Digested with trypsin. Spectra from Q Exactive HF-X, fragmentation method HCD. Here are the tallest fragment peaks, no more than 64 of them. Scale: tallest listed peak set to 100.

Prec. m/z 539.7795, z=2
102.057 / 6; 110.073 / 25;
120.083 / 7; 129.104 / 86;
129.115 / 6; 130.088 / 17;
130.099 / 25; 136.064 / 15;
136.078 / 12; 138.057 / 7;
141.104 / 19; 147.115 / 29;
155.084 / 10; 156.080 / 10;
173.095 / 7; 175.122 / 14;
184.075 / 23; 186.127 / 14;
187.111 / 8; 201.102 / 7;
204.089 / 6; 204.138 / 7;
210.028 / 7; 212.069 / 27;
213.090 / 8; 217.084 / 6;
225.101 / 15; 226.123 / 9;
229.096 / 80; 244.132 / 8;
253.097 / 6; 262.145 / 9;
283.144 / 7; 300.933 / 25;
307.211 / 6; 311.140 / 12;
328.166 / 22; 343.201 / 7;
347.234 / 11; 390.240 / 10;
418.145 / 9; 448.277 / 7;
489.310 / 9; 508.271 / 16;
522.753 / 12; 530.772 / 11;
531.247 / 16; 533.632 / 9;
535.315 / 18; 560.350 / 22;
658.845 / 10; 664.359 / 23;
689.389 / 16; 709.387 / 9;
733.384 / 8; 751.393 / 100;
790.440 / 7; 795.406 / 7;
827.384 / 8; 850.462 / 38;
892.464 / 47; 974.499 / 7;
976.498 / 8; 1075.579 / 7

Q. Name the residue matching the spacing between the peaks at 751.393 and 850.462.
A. Measured gap 99.069 versus residue mass 99.068: a match to valine (V).

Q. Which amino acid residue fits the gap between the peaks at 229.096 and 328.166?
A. A difference of 99.070 is observed; it matches valine (V), residue mass 99.068.

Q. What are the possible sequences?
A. NNVSESTSIK
ID confidence: very high

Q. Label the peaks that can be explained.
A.
751.393 y7
129.104 y1-H2O
229.096 b2
850.462 y8
147.115 y1
212.069 b2-NH3
664.359 y6
328.166 b3
535.315 y5
130.088 y1-NH3
311.140 b3-NH3
530.772 precursor-H2O^2
347.234 y3
733.384 y7-H2O
201.102 a2
102.057 imm(E)

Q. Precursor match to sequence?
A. The mass error is +13.2 ppm, as the calculated m/z is 539.7724.

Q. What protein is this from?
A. Cell wall anchor protein (KII88_04545, A0AB35FZJ3, Leuconostoc gelidum), residues 43 to 52.

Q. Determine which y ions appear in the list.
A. y1, y3, y5, y6, y7 and y8.

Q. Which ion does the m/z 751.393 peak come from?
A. Assignment for m/z 751.393: y7, i.e. the last 7 residues (SESTSIK), charge 1+.